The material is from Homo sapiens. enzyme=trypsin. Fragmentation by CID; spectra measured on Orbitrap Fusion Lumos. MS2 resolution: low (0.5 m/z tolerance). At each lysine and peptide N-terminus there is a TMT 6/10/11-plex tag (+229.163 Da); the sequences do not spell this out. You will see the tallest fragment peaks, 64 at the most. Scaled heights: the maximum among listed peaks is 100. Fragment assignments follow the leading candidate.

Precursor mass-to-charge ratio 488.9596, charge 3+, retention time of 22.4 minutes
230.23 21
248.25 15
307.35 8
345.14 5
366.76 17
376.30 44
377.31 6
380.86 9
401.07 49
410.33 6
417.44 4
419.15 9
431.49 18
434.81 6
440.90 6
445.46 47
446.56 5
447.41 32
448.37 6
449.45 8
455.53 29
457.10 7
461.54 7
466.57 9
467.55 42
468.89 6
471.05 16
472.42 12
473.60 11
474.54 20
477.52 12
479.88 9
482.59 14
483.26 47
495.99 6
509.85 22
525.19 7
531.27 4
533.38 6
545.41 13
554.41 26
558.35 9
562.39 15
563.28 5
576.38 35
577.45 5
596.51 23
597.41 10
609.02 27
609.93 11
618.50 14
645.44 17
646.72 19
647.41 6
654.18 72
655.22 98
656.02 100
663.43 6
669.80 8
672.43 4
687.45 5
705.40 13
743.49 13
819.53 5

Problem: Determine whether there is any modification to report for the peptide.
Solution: Modifications to report: none.

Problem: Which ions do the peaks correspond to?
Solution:
- y1, 376.30
- y2, 447.41
- y3, 576.38
- y4, 705.40
- b3^2+, 307.35
- b4^2+, 380.86
- b5^2+, 445.46
- b6^2+, 509.85
- b7^2+, 545.41
- y3-H2O, 558.35
- y4-H2O, 687.45
- prec-H2O^3+, 483.26
- y1 isotope, 377.31
- y2 isotope, 448.37
- y3 isotope, 577.45

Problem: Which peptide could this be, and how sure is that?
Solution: RLNFEEAK
Match probability: 99%
Alternative assignments: n/a

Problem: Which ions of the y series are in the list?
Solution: y1, y2, y3 and y4.